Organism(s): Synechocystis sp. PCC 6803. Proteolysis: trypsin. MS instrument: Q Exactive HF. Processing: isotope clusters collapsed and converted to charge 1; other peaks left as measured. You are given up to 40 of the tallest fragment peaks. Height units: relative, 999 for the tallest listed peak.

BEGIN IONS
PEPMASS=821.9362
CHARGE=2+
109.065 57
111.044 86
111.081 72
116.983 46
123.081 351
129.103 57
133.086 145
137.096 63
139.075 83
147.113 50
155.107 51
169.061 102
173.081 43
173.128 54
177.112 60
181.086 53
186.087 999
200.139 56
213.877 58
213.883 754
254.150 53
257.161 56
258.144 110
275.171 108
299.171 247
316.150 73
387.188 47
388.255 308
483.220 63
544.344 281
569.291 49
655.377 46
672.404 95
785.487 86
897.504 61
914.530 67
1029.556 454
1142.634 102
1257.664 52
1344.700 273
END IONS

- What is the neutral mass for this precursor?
  The neutral mass is 1641.858 Da, from (m/z − 1.00728) × 2.

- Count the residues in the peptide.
  The peptide has 15 residues.

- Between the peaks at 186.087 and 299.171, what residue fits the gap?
  The residue mass of leucine or isoleucine (L/I) is 113.084, which matches the gap of 113.084.

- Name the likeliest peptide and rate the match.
  ANLSDIDEIQGVIQK [0.99]

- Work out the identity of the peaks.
  * 129.103 = y1-H2O
* 147.113 = y1
* 169.061 = b2-NH3
* 186.087 = b2
* 257.161 = y2-H2O
* 258.144 = y2-NH3
* 275.171 = y2
* 299.171 = b3
* 316.150 = internal LSD
* 388.255 = y3
* 483.220 = b5-H2O
* 544.344 = y5
* 655.377 = y6-NH3
* 672.404 = y6
* 785.487 = y7
* 897.504 = y8-NH3
* 914.530 = y8
* 1029.556 = y9
* 1142.634 = y10
* 1257.664 = y11
* 1344.700 = y12

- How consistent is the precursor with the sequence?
  Theory gives m/z 821.9360; the error is then +0.3 ppm.

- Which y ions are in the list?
  y1, y2, y3, y5, y6, y7, y8, y9, y10, y11 and y12.